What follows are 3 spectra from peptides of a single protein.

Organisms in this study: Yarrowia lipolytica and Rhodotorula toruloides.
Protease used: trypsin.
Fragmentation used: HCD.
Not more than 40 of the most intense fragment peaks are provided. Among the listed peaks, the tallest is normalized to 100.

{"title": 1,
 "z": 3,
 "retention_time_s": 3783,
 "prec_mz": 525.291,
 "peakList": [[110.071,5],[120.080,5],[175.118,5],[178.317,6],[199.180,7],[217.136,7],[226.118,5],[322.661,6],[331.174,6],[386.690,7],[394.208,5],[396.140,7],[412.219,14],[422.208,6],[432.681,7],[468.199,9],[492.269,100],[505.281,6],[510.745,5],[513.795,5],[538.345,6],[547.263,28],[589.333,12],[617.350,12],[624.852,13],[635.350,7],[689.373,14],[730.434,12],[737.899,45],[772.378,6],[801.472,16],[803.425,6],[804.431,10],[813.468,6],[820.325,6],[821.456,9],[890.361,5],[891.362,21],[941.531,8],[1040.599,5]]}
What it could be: {"VPEAHVQFQHILR": "high"}
Explained peaks: 110.071 = imm H, 120.080 = imm F, 175.118 = y1, 492.269 = y12³⁺, 538.345 = y4, 589.333 = y9²⁺, 624.852 = y10²⁺, 689.373 = y11²⁺, 737.899 = y12²⁺, 813.468 = y6, 941.531 = y7, 1040.599 = y8

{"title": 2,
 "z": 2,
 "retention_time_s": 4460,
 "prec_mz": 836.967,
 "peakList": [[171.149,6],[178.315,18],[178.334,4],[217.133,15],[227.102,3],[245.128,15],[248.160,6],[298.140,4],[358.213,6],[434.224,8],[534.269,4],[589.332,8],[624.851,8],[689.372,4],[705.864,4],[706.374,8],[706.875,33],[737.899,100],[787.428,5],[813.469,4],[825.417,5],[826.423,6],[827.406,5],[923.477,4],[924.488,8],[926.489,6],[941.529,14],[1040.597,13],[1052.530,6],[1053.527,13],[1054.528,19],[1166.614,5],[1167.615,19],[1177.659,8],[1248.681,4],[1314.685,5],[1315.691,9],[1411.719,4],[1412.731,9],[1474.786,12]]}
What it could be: {"VVPEAHVQFQHILR": "high"}
Explained peaks: 171.149 = a2, 227.102 = int(PE), 298.140 = int(PEA), 534.269 = int(PEAHV), 589.332 = y9²⁺, 624.851 = y10²⁺, 689.372 = y11²⁺, 737.899 = y12²⁺, 787.428 = y13²⁺, 813.469 = y6, 941.529 = y7, 1040.597 = y8, 1177.659 = y9, 1248.681 = y10, 1474.786 = y12

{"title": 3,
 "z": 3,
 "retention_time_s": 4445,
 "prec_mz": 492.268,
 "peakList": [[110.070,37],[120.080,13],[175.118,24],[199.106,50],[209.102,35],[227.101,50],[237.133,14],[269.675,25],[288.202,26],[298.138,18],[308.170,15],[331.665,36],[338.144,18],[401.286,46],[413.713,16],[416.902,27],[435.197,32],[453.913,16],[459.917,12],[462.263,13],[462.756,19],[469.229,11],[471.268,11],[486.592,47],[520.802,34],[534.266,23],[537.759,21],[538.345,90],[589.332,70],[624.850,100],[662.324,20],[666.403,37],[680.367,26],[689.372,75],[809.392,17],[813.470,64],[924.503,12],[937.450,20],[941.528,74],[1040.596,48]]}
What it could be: {"PEAHVQFQHILR": "high"}
Explained peaks: 110.070 = imm H, 120.080 = imm F, 175.118 = y1, 199.106 = a2, 209.102 = int(AH), 227.101 = b2, 237.133 = int(HV), 269.675 = y4²⁺, 288.202 = y2, 298.138 = b3, 308.170 = int(AHV), 331.665 = b6²⁺, 338.144 = int(EAH), 401.286 = y3, 416.902 = y10³⁺, 435.197 = b4, 459.917 = y11³⁺, 462.756 = y7-NH3²⁺, 469.229 = b8²⁺, 471.268 = y7²⁺, 486.592 = parent-NH3³⁺, 520.802 = y8²⁺, 534.266 = b5, 537.759 = b9²⁺, 538.345 = y4, 589.332 = y9²⁺, 624.850 = y10²⁺, 662.324 = b6, 666.403 = y5, 680.367 = y11-H2O²⁺, 689.372 = y11²⁺, 809.392 = b7, 813.470 = y6, 924.503 = y7-NH3, 937.450 = b8, 941.528 = y7, 1040.596 = y8

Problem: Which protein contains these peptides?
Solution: 40S ribosomal protein s18 (FGENESH: predicted gene_2.380, A0A061AEQ7, Rhodotorula toruloides).

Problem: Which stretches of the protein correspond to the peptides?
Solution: VVPEAHVQFQHILR (4-17), VPEAHVQFQHILR (5-17), PEAHVQFQHILR (6-17).

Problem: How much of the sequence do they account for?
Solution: Together they cover 14 out of 155 residues (9%).